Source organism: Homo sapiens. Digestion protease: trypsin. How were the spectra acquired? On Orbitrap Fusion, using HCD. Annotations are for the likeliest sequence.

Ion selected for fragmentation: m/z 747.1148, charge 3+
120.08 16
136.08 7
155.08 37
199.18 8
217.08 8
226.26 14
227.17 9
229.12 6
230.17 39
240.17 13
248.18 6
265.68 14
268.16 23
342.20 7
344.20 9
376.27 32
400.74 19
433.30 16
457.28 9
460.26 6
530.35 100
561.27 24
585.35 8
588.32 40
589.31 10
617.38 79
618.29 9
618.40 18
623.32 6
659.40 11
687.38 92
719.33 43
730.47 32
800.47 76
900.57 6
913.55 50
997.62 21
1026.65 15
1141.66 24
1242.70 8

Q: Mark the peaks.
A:
  530.35 y3
  687.38 b4
  617.38 y4
  800.47 b5
  913.55 b6
  588.32 b3
  230.17 tag ion
  155.08 int(PG)
  730.47 y5
  376.27 y1
  1141.66 b8
  268.16 int(PGI)
  997.62 y8
  433.30 y2
  265.68 y3²⁺
  227.17 int(IL)
  199.18 int(IL-CO)
  217.08 int(DT)
  1242.70 b9
  342.20 int(LLD)
  900.57 y7
  460.26 b2
  229.12 int(LD)

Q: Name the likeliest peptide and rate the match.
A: [TMT6plex]-ETQVILLDTPGIISPGK[TMT6plex] - 99%

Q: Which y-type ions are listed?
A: y1, y2, y3, y4, y5, y7 and y8.

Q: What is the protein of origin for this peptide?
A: GTPase Era, mitochondrial (ERAL1, O75616), residues 160 to 176.